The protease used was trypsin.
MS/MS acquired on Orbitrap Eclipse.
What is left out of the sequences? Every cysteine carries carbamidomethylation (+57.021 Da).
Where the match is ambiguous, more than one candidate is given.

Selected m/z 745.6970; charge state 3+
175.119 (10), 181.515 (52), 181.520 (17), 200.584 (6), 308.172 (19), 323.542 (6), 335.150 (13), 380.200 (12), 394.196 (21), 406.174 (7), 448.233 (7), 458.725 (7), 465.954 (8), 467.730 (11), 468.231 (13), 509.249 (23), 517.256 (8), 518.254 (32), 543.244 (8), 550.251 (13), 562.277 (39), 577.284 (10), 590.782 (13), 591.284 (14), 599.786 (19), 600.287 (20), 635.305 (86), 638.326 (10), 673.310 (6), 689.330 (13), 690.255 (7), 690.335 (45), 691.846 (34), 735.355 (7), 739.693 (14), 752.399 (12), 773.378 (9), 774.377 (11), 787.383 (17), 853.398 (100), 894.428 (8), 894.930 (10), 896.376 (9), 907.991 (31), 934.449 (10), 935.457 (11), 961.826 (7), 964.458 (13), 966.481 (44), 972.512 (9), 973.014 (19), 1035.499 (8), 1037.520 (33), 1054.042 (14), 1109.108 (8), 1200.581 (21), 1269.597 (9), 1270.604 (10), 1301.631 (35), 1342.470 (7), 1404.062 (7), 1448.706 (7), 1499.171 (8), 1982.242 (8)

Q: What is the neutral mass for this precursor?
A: Multiplying (m/z − 1.00728) by 3 gives a neutral mass of 2234.069 Da.

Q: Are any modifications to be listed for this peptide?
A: No.

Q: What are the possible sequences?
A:
1. LGHINDHFTYALYQNICR - 0.99

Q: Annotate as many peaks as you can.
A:
175.119,y1
308.172,b3
335.150,y2
394.196,b7^2+
406.174,int YQN
448.233,y3
458.725,b8-H2O^2+
467.730,b8^2+
468.231,b8^2+ isotope
509.249,b9-H2O^2+
518.254,b9^2+
562.277,y4
590.782,b10-H2O^2+
591.284,b10-H2O^2+ isotope
599.786,b10^2+
600.287,b10^2+ isotope
635.305,b11^2+
673.310,y5-NH3
690.335,y5
691.846,b12^2+
739.693,precursor-H2O^3+
773.378,b13^2+
787.383,b7
853.398,y6
894.428,b15^2+
894.930,b15^2+ isotope
934.449,b8
935.457,b8 isotope
964.458,y15^2+
966.481,y7
1035.499,b9
1037.520,y8
1200.581,y9
1269.597,b11
1270.604,b11 isotope
1301.631,y10
1448.706,y11

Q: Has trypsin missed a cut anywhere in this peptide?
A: None were missed.

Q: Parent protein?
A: AAA+ ATPase domain-containing protein (CHLRE_02g107050v5, A0A2K3E2P7), residues 3384 to 3401.

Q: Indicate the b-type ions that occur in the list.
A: b3, b7, b8, b9, b10, b11, b12, b13 and b15.